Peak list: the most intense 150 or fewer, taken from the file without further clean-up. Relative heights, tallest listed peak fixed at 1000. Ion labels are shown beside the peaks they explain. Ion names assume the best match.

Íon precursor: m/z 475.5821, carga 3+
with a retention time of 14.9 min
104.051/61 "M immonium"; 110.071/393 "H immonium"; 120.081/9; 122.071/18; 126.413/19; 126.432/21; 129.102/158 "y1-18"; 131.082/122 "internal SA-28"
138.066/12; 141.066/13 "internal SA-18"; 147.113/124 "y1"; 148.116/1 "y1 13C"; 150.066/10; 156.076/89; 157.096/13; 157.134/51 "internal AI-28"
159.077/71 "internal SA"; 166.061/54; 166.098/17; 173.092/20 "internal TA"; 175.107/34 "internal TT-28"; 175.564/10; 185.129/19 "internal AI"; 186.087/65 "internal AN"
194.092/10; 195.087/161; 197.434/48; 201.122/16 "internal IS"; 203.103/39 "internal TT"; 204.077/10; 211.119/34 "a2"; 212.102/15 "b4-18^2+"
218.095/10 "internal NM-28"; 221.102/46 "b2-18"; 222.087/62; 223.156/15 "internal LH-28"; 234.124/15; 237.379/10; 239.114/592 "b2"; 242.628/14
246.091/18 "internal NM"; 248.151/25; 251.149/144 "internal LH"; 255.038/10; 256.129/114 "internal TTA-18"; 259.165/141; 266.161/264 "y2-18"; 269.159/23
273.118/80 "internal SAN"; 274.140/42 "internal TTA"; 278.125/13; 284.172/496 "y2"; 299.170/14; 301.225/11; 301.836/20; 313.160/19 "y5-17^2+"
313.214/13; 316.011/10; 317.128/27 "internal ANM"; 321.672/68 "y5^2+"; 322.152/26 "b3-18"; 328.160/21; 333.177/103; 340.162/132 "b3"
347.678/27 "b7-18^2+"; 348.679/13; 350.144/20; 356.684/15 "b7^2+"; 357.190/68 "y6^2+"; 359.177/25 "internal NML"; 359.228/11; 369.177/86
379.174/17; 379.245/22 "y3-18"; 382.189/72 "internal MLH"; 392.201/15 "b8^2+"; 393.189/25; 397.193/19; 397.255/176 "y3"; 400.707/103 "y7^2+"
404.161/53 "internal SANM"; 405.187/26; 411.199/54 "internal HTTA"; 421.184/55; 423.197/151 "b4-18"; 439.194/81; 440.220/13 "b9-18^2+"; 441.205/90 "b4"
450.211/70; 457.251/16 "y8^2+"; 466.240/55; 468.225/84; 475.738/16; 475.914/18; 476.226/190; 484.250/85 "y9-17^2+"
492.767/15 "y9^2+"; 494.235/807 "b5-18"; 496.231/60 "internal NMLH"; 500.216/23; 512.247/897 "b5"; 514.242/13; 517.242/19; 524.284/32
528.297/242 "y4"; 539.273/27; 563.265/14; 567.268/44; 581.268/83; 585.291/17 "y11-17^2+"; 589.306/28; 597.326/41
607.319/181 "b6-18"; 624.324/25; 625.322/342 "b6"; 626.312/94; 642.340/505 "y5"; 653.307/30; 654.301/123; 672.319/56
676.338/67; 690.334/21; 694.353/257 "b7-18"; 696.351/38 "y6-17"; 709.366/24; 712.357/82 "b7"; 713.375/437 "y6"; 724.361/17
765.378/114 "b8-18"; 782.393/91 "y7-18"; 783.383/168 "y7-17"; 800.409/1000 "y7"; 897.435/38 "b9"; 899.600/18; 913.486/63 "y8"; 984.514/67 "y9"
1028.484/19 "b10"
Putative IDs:
1) THTTAISANMLHK: 99%
Chemical formula: C60H101N19O19S | Calculated mass: 1423.7242 Da | Matched intensity: 79% | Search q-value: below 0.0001 | Source protein: Phenylalanine--tRNA ligase alpha subunit (SMACR_09396, A0A8S8ZH54) | Residues: 342-354 | Taxon: Sordaria macrospora | Stretches of unproven order: T1-H2

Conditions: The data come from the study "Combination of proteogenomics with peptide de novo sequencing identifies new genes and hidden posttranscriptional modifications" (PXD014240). The biological source of the sample is Sordaria macrospora. Sample details: strain: R19027 (wild type); genotype: wild type; genome: PRJNA391581; material: mycelium; time: 7 days; medium: BMM liquid medium; method: trypsin digestion, pH 8. Digestion protease: trypsin.